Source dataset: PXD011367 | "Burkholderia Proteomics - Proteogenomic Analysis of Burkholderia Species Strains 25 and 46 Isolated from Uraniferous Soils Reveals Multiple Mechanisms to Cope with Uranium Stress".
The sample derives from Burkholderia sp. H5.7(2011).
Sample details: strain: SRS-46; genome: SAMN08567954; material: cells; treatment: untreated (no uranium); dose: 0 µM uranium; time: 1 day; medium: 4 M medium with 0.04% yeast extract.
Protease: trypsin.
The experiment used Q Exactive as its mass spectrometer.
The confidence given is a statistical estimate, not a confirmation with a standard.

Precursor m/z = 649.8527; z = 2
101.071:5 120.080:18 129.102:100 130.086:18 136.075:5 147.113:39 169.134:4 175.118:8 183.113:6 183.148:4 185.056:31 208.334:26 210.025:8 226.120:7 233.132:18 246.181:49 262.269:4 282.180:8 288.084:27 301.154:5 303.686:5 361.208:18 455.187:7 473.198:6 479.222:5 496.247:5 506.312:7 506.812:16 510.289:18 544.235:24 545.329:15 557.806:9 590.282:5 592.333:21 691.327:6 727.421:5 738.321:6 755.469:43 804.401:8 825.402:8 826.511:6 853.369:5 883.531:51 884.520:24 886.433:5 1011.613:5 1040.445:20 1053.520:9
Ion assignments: 147.113 = y1 +K | 246.181 = y2 +V | 361.208 = y3 +D | 545.329 = y5 +AL | 755.469 = y7 +PI | 826.511 = y8 +A | 883.531 = y9 +G | 1011.613 = y10 +K | 506.312 = y10^2 | 592.333 = y11^2 +D[Carbamidomethyl] | 288.084 = b2 +DD[Carbamidomethyl] | 473.198 = b4 +KG | 544.235 = b5 +A | 825.402 = b8 +PIA | 1053.520 = b10 +LD | 129.102 = y1-18 | 130.086 = y1-17 | 455.187 = b4-18 | 226.120 = internal GAP | 282.180 = internal API | 510.289 = internal PIALD
First choice: DD[Carbamidomethyl]KGAPIALDVK
Chance of being right: 0.50
Next best: [Carbamidomethyl]-DDKGAPIALDVK [0.15]; D[Carbamidomethyl]DKGAPIALDVK [0.10]; something unlisted [0.25]
The site of the modification is ambiguous.
Observed mass: 1297.691 Da